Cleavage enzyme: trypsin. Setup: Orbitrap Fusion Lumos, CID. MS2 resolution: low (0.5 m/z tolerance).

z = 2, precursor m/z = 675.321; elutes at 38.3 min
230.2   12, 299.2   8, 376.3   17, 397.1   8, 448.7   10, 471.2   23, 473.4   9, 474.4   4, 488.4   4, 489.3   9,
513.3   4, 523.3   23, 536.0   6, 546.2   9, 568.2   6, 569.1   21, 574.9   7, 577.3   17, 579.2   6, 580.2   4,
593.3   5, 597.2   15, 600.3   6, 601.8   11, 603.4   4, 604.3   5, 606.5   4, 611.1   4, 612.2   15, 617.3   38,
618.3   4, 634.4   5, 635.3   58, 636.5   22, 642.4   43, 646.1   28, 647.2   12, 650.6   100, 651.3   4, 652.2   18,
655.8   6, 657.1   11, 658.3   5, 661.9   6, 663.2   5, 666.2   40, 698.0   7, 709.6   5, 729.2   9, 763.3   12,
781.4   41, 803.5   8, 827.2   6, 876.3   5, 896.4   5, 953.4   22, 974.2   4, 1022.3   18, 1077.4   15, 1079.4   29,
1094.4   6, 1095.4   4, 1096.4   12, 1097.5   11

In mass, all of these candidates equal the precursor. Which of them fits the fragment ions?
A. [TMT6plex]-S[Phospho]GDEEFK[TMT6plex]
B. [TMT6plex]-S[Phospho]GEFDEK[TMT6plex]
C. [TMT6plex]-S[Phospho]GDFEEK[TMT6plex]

A
b and y ions matched: 12 for A, 6 for B and 9 for C.

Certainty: 99%
Fragment assignments: 376.3 = y1, 397.1 = b1, 448.7 = y5^2+, 471.2 = b3-H3PO4, 523.3 = y2, 569.1 = b3, 600.3 = b4-H3PO4, 634.4 = y3-H2O, 635.3 = y3-NH3, 652.2 = y3, 666.2 = p-H2O^2+, 698.0 = b4, 729.2 = b5-H3PO4, 763.3 = y4-H2O, 781.4 = y4, 827.2 = b5, 876.3 = b6-H3PO4, 896.4 = y5, 953.4 = y6, 974.2 = b6